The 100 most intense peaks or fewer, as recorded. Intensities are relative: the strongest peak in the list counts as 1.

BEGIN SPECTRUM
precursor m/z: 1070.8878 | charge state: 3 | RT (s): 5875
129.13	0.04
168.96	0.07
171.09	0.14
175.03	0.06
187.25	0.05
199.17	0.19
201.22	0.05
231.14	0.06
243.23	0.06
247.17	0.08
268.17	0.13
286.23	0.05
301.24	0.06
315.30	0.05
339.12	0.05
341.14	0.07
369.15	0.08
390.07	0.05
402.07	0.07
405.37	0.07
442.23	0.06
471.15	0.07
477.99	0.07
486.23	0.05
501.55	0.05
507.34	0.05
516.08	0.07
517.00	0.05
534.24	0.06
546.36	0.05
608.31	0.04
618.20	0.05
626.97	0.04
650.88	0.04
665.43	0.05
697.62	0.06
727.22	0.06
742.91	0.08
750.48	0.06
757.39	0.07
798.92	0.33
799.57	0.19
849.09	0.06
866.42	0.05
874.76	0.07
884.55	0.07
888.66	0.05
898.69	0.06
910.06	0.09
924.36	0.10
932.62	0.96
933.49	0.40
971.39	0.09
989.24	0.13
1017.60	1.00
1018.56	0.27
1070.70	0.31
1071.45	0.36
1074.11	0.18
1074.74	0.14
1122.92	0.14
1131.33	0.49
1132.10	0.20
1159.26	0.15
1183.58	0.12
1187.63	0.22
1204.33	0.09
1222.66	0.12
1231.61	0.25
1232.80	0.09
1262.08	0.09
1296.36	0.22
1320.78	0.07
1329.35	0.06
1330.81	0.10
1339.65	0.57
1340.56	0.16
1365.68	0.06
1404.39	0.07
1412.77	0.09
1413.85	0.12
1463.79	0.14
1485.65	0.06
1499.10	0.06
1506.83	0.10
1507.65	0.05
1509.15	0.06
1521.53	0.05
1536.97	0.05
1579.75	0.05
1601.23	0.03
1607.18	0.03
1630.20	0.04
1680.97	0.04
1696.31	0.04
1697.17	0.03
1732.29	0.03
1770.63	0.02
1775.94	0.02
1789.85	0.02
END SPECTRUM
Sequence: VVSTFSESLNIGIPAVPTNSFQLESDFRR
P(correct): 0.99
Monoisotopic mass: 3209.6357 Da; Precursor error: +1.8 ppm; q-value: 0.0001; Measured neutral mass: 3209.642 Da
Peak identities:
* 171.09 = a2+
* 175.03 = y1+
* 199.17 = b2+
* 268.17 = b3-H2O+
* 286.23 = b3+
* 369.15 = b4-H2O+
* 405.37 = y6++
* 534.24 = b5+
* 798.92 = y13++ or b16-H2O++
* 932.62 = y16++
* 989.24 = y17++
* 1017.60 = y18++
* 1074.11 = y19++
* 1131.33 = y20++
* 1187.63 = y21++
* 1231.61 = y22++
* 1339.65 = y24++
* 1412.77 = y25++
* 1506.83 = y27++
* 1579.75 = y13-NH3+

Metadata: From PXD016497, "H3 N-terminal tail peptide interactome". Sample species: Xenopus laevis. The sample: material: egg extract; extract: biotinylated H3.3 N-terminal tail peptide pull-down, streptavidin beads. Digest: trypsin. Fragmentation: HCD; instrument: Orbitrap Fusion. Fragment tolerance: 0.5 m/z.